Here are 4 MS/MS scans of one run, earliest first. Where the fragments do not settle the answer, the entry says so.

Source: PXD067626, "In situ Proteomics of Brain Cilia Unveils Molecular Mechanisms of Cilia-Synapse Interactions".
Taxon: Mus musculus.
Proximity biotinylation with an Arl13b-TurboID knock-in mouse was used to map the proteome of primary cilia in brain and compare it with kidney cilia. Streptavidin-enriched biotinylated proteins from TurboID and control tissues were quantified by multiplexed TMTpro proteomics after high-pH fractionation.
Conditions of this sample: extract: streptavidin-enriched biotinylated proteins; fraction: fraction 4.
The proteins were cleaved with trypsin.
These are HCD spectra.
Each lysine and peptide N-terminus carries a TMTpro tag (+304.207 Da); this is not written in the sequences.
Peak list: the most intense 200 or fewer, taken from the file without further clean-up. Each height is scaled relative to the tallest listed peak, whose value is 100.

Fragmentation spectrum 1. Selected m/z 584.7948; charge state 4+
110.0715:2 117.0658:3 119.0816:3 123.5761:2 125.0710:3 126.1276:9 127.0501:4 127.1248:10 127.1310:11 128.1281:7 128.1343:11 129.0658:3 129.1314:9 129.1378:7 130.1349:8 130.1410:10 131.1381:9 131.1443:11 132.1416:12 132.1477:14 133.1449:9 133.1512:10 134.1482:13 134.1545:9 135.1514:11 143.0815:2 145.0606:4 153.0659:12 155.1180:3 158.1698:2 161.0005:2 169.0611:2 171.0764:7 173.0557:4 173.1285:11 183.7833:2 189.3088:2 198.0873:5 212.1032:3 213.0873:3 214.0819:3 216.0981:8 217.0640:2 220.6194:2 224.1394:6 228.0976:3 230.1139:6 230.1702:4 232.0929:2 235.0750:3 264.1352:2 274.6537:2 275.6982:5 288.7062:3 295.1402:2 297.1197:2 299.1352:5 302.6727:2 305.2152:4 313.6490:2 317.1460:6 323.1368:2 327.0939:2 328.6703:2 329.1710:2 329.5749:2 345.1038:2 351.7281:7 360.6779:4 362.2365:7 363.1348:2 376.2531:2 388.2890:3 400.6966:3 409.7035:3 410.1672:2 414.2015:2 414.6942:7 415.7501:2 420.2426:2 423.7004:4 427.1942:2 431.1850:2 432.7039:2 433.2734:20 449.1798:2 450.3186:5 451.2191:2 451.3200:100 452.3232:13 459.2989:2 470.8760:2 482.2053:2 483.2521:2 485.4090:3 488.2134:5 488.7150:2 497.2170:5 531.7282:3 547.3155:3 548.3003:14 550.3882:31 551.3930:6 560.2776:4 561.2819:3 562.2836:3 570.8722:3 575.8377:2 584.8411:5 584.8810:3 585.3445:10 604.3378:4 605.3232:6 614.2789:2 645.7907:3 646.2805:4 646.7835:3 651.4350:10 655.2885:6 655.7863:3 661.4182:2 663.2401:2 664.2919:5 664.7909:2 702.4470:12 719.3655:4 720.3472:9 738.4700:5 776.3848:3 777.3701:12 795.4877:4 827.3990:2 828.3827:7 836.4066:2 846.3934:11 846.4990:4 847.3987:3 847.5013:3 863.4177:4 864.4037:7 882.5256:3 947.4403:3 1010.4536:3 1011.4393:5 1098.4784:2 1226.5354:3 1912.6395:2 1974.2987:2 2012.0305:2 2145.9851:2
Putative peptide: GANGDGSM(ox)SQTQSGSTVK
Est. probability: 99%
Formula: C81[13C]14H160N24[15N]4O37S; Neutral mass: 2335.150 Da; Residues the ladder does not order: S9-Q12
Ion assignments: {"451.3200": "y1+", "550.3882": "y2+", "275.6982": "y2++", "651.4350": "y3+", "738.4700": "y4+", "795.4877": "y5+", "882.5256": "y6+", "362.2365": "b1+", "433.2734": "b2+", "547.3155": "b3+", "604.3378": "b4+", "719.3655": "b5+", "776.3848": "b6+", "863.4177": "b7+", "1010.4536": "b8+", "846.3934": "b7-NH3+", "214.0819": "int(SGS-H2O)", "232.0929": "int(SGS)", "299.1352": "int(SQT-H2O)", "317.1460": "int(SQT)", "363.1348": "int(M(ox)SQ)", "305.2152": "whole tag", "126.1276": "reporter", "127.1248": "reporter", "127.1310": "reporter", "128.1281": "reporter", "128.1343": "reporter", "129.1314": "reporter", "129.1378": "reporter", "130.1349": "reporter", "130.1410": "reporter", "131.1381": "reporter", "131.1443": "reporter", "132.1416": "reporter", "132.1477": "reporter", "133.1449": "reporter", "133.1512": "reporter", "134.1482": "reporter", "134.1545": "reporter", "135.1514": "reporter", "452.3232": "y1+ 13C", "551.3930": "y2+ 13C", "847.3987": "b7-NH3+ 13C"}

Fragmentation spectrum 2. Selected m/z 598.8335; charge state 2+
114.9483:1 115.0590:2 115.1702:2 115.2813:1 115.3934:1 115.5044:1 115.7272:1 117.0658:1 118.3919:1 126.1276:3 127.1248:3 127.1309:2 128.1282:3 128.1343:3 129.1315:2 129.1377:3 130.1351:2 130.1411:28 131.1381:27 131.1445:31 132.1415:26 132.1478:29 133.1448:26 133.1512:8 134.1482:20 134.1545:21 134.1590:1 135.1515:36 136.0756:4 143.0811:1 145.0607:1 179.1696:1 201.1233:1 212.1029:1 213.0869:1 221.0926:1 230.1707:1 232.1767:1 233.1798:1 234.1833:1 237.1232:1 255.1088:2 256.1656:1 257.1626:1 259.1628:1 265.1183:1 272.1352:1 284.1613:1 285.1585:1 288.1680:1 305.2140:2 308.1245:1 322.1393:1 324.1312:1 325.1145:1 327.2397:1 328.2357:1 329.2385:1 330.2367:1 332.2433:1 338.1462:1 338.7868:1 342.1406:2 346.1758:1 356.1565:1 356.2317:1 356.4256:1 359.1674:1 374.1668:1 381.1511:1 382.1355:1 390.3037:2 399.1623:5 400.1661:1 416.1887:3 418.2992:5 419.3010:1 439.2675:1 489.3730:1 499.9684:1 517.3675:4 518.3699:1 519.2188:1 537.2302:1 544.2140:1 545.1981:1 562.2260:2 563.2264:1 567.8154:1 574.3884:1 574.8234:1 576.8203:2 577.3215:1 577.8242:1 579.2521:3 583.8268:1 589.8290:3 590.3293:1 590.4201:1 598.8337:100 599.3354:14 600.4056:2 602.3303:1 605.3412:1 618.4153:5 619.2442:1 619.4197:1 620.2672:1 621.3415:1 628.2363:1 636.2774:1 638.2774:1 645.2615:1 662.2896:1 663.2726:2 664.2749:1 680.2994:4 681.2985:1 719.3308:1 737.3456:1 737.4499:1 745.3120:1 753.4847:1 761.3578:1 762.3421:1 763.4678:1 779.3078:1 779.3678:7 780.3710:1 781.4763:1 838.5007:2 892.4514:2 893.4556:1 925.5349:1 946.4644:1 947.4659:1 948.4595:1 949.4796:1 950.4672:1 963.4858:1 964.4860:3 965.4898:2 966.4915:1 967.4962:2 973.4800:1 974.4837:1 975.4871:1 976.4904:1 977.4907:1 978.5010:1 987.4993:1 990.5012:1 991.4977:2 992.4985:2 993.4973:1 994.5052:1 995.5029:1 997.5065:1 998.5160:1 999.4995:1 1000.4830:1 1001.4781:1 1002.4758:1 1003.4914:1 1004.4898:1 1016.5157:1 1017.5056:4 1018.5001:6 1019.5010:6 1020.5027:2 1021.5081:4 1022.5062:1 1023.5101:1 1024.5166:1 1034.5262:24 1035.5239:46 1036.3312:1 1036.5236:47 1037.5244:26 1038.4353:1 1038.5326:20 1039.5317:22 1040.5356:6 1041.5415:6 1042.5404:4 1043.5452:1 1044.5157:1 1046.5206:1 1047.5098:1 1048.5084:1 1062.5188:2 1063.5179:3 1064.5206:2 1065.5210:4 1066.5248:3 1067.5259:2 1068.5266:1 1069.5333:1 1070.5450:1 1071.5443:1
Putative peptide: LVTYGSD(-h2o)R
Est. probability: 85%
Not ruled out: anything else (confidence 15%)
Formula: C47[13C]7H86N12[15N]2O16; Neutral mass: 1195.652 Da; Residues the ladder does not order: D7-R8
Ion assignments: {"272.1352": "y2+", "359.1674": "y3+", "416.1887": "y4+", "579.2521": "y5+", "680.2994": "y6+", "779.3678": "y7+", "418.2992": "b1+", "517.3675": "b2+", "618.4153": "b3+", "781.4763": "b4+", "838.5007": "b5+", "925.5349": "b6+", "255.1088": "y2-NH3+", "342.1406": "y3-NH3+", "399.1623": "y4-NH3+", "562.2260": "y5-NH3+", "662.2896": "y6-H2O+", "663.2726": "y6-NH3+", "761.3578": "y7-H2O+", "762.3421": "y7-NH3+", "763.4678": "b4-H2O+", "390.3037": "a1+", "489.3730": "a2+", "590.4201": "a3+", "753.4847": "a4+", "589.8290": "p-H2O++", "598.8337": "p++", "308.1245": "int(YGS)", "322.1393": "int(TYG)", "136.0756": "imm. Y", "305.2140": "whole tag", "126.1276": "reporter", "127.1248": "reporter", "127.1309": "reporter", "128.1282": "reporter", "128.1343": "reporter", "129.1315": "reporter", "129.1377": "reporter", "130.1351": "reporter", "130.1411": "reporter", "131.1381": "reporter", "131.1445": "reporter", "132.1415": "reporter", "132.1478": "reporter", "133.1448": "reporter", "133.1512": "reporter", "134.1482": "reporter", "134.1545": "reporter", "134.1590": "reporter", "135.1515": "reporter", "400.1661": "y4-NH3+ 13C", "419.3010": "b1+ 13C", "518.3699": "b2+ 13C", "563.2264": "y5-NH3+ 13C", "590.3293": "p-H2O++ 13C", "599.3354": "p++ 13C", "619.4197": "b3+ 13C", "664.2749": "y6-NH3+ 13C", "681.2985": "y6+ 13C", "780.3710": "y7+ 13C"}

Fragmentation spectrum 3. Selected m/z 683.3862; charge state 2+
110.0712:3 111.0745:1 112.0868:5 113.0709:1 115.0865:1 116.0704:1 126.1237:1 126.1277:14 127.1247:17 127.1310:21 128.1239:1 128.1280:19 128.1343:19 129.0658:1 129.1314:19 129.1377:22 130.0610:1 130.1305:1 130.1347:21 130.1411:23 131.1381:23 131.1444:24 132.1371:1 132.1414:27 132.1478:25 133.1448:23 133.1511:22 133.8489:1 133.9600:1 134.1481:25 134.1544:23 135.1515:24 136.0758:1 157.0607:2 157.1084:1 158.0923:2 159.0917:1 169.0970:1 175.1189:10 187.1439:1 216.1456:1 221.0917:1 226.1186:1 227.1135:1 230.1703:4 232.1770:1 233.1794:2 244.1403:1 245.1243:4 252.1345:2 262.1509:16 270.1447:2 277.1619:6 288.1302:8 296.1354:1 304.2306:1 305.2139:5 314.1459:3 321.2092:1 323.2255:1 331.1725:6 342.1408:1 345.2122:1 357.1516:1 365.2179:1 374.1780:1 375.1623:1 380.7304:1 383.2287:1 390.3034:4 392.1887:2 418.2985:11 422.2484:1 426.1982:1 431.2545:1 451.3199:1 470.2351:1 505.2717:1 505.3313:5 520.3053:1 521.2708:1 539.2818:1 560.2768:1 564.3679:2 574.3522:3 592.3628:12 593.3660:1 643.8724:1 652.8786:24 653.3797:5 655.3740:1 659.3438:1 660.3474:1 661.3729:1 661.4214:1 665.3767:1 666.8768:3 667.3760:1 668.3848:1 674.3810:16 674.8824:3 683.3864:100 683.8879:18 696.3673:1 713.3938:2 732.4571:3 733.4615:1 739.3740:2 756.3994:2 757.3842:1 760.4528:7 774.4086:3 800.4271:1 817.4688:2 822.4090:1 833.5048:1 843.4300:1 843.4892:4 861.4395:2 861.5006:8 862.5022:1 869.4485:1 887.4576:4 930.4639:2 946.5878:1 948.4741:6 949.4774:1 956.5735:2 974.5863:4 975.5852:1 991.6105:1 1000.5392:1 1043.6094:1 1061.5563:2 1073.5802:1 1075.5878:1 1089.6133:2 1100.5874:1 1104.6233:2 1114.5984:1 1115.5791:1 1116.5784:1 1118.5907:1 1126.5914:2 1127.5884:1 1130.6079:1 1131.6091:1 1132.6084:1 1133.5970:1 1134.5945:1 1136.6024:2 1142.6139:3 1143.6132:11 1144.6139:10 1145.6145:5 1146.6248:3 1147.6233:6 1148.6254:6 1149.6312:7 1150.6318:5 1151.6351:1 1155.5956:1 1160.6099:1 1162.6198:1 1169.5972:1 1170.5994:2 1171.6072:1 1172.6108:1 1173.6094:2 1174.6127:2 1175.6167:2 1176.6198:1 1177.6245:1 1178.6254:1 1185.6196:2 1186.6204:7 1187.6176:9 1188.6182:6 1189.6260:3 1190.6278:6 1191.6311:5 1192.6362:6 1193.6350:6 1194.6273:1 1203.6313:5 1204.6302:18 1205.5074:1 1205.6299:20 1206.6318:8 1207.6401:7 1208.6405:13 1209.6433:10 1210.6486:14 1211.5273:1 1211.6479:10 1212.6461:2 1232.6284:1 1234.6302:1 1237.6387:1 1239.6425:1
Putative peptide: no reliable match
Neutral mass: 1364.758 Da

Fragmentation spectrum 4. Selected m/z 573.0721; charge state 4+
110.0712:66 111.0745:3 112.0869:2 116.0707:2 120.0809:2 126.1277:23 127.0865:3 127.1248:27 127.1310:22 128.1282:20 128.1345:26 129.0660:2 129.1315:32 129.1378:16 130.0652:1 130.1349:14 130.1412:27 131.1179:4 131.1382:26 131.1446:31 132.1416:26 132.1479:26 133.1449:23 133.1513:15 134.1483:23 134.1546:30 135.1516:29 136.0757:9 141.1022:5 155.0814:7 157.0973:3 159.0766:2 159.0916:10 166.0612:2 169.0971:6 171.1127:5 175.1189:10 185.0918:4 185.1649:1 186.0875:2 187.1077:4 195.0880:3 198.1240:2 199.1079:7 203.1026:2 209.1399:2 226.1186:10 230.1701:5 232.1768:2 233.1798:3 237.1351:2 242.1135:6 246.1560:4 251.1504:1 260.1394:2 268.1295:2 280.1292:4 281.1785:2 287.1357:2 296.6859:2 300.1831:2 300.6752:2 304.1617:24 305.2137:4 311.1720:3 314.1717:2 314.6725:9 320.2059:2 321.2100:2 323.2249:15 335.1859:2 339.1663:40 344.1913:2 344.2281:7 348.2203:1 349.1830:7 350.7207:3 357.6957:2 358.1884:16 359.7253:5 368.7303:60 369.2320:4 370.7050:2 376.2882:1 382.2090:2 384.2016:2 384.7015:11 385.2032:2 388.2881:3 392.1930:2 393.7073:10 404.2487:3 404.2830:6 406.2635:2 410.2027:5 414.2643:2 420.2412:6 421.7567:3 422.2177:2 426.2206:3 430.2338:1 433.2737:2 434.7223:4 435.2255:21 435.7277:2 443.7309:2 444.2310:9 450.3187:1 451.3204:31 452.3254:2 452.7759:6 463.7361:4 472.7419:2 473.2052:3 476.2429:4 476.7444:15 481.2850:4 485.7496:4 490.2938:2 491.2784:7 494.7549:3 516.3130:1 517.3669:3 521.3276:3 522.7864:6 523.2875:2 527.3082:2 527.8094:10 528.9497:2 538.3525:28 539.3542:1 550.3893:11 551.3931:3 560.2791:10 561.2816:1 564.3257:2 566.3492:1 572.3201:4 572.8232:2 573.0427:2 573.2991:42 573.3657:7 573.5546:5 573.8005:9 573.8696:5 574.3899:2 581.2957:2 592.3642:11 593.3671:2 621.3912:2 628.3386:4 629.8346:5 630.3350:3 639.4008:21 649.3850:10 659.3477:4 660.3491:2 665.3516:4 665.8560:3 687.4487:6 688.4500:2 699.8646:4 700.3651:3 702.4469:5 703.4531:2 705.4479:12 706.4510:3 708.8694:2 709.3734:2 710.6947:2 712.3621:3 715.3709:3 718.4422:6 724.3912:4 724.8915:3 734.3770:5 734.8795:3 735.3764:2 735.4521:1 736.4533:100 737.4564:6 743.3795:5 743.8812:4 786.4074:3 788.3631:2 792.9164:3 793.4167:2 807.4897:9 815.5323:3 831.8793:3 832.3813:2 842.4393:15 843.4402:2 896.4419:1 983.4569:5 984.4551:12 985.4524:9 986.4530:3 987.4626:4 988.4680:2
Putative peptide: no confident match
Neutral mass: 2288.259 Da